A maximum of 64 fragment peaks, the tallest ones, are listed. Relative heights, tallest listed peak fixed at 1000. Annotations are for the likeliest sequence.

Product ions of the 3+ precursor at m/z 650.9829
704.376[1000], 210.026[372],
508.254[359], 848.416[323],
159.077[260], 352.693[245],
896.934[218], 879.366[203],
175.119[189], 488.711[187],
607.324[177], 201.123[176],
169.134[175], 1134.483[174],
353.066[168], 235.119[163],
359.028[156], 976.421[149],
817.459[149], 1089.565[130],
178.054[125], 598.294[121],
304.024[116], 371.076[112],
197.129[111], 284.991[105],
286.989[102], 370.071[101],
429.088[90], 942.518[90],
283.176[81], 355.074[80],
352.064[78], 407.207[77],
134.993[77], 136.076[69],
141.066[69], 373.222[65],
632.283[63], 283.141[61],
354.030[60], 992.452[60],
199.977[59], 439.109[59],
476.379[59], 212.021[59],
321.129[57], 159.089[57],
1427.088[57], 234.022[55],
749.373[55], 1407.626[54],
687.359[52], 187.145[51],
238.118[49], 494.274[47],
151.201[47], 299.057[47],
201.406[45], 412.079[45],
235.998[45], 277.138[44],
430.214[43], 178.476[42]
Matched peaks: 141.066 -> b_2-18, 159.077 -> b_2, 169.134 -> PV-28 internal, 175.119 -> y_1, 197.129 -> PV internal, 201.123 -> VT internal, 238.118 -> b_3-18, 283.141 -> PAN internal, 352.693 -> y_6^2, 407.207 -> y_3, 508.254 -> y_4, 598.294 -> y_16^3, 607.324 -> y_5, 687.359 -> y_6-17, 704.376 -> y_6, 817.459 -> y_7, 848.416 -> y_15^2, 896.934 -> y_16^2, 1134.483 -> b_11
Top candidate: GTPPANPNFTDIPVTTMR and a sodium ion in place of a proton (+21.982 Da), position not fixed by the fragments, probability 90%
Source protein: Dihydrolipoamide acetyltransferase component of pyruvate dehydrogenase complex (LtaPh_3627200, A0A640KUM4); Position in protein: 221-238; Taxon: Leishmania tarentolae; Measured neutral mass: 1949.927 Da

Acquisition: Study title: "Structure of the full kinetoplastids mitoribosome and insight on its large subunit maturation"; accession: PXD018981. The study covers Leishmania tarentolae and Trypanosoma cruzi cruzi. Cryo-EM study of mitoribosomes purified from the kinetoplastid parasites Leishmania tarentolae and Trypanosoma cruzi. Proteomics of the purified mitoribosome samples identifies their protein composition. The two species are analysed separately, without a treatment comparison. The proteins were cleaved with trypsin. These spectra were measured on Q Exactive.